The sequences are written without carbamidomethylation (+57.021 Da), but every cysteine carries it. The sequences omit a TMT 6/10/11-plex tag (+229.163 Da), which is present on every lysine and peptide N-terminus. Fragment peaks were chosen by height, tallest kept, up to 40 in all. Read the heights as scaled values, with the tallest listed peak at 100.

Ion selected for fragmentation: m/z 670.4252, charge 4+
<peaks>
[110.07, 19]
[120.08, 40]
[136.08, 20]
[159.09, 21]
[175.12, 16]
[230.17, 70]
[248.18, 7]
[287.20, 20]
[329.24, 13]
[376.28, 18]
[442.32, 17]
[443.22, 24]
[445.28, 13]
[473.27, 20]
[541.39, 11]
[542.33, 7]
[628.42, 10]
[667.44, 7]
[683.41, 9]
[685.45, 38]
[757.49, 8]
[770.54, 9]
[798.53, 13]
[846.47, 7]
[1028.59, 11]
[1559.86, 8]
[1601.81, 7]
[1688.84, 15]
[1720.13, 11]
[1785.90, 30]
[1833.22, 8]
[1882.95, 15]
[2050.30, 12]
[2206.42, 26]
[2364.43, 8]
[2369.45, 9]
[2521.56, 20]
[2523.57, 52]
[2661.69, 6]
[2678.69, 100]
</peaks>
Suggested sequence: GWPLYLSTKNTILKK
How sure: 0.90
Mods: only the fixed ones; Calculated monoisotopic mass: 2677.6706 Da; Share of listed intensity explained: 45%; Backbone bonds with an ion: 6 of 14; Protein match: Isocitrate dehydrogenase [NADP] cytoplasmic (IDH1, O75874); Observed mass: 2677.672 Da
Interpreted peaks:
- y1, 376.28
- y9, 1720.13
- y10, 1833.22
- y13, 2206.42
- b1, 287.20
- b2, 473.27
- b4, 683.41
- b5, 846.47
- a2, 445.28
- a3, 542.33
- p, 2678.69
- imm(Y), 136.08
- imm(W), 159.09
- intact tag, 230.17

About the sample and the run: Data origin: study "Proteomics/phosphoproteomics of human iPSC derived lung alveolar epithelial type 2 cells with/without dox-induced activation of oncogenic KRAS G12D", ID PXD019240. The sample comes from Homo sapiens. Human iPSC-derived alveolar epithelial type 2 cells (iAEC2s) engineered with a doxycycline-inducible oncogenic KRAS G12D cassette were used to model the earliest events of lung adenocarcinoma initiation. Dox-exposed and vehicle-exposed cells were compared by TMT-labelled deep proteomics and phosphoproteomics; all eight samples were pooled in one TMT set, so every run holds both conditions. The sample: strain: iPSC line with NKX2-1 GFP and SFTPC tdTomato reporters; material: iPSC-derived alveolar epithelial type 2 cells; genotype: doxycycline-inducible KRAS G12D in AAVS1; extract: whole proteome; tmt mix: doxycycline vs vehicle. Enzymatic digestion was performed using trypsin. The data come from Q Exactive HF-X. The peak lists were processed by MaxQuant, which moves fragments of known charge to their 1+ m/z.